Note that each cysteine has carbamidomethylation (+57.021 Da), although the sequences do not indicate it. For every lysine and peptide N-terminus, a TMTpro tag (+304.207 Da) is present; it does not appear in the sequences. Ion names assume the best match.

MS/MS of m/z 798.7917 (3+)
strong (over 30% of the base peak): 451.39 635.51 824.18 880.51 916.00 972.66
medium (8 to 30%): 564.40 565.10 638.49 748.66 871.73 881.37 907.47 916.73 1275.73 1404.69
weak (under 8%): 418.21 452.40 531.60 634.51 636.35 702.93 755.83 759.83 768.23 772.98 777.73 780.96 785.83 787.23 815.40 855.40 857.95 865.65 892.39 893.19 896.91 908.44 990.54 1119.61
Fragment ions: 451.39 (y1 +K); 564.40 (y2 +L); 635.51 (y3 +A); 748.66 (y4 +L); 990.54 (y6 +NQ); 1119.61 (y7 +E); 418.21 (b1 +L); 1275.73 (b8); 638.49 (b8^2); 1404.69 (b9 +E); 702.93 (b9^2); 824.18 (b11^2 +NQ); 880.51 (b12^2 +L); 916.00 (b13^2 +A); 871.73 (b12-18^2); 907.47 (b13-18^2 or b13-17^2); 972.66 (b14^2 or y6-18); 452.40 (y1 M+1); 636.35 (y3 M+1)
Likeliest peptide: LLLDCQDIENQLALK
P(correct): 99%
Molecular formula: C93[13C]14H182N22[15N]4O32S; Error: +2.0 ppm; Protein: Nesprin-2 (Syne2, Q6ZWQ0); Residues: 5194-5208

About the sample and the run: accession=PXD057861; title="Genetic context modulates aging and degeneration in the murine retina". Sample: Mus musculus. Experimental condition: material: retina; mixed conditions: nine mouse strains at 4, 12 and 18 months, both sexes, plus pooled carrier channel. The digesting enzyme was trypsin. Fragmentation by CID; spectra measured on Orbitrap Eclipse. MS2 resolution: low (0.5 m/z tolerance).